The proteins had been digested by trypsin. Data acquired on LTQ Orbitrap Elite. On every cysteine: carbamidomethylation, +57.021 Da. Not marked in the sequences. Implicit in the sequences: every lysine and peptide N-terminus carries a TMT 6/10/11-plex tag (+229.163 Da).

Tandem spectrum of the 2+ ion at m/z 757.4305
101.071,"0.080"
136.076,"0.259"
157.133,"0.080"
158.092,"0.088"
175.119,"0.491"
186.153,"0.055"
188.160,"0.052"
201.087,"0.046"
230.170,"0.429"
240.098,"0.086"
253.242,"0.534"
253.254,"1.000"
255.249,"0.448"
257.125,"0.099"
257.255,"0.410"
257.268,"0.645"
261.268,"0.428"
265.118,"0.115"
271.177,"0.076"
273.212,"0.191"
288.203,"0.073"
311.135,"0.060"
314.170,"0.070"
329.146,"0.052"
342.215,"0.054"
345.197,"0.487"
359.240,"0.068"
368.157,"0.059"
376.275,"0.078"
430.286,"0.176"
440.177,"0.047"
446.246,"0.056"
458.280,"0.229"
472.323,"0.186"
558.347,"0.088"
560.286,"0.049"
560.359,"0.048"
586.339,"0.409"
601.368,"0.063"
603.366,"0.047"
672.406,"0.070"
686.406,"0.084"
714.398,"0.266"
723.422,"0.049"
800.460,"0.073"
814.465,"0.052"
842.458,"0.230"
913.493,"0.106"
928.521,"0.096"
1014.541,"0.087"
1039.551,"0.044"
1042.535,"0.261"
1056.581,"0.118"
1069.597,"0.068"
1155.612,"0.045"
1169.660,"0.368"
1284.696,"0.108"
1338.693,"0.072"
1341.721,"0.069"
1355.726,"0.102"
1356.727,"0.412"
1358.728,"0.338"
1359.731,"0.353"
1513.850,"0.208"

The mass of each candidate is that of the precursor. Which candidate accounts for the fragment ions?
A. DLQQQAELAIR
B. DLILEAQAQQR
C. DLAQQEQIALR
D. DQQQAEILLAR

Answer A: DLQQQAELAIR. b and y ions matched to peaks: 18 for A, 5 for B, 10 for C and 7 for D.

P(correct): 0.99
Fragment matches: [(175.119, "y(1)"), (345.197, "b(1)"), (230.170, "tag ion"), (586.339, "b(3)"), (1169.660, "y(10)"), (714.398, "b(4)"), (1042.535, "b(7)"), (842.458, "b(5)"), (458.280, "b(2)"), (1513.850, "parent"), (472.323, "y(4)"), (430.286, "a(2)"), (1056.581, "y(9)"), (913.493, "b(6)"), (928.521, "y(8)"), (558.347, "a(3)"), (158.092, "y(1)-NH3"), (1014.541, "a(7)"), (686.406, "a(4)"), (101.071, "imm(Q)"), (271.177, "y(2)-NH3"), (800.460, "y(7)"), (288.203, "y(2)"), (672.406, "y(6)"), (314.170, "internal AEL"), (359.240, "y(3)"), (601.368, "y(5)"), (311.135, "internal QAE-H2O"), (342.215, "y(3)-NH3"), (814.465, "a(5)"), (329.146, "internal QAE"), (1155.612, "b(8)"), (1039.551, "y(9)-NH3")]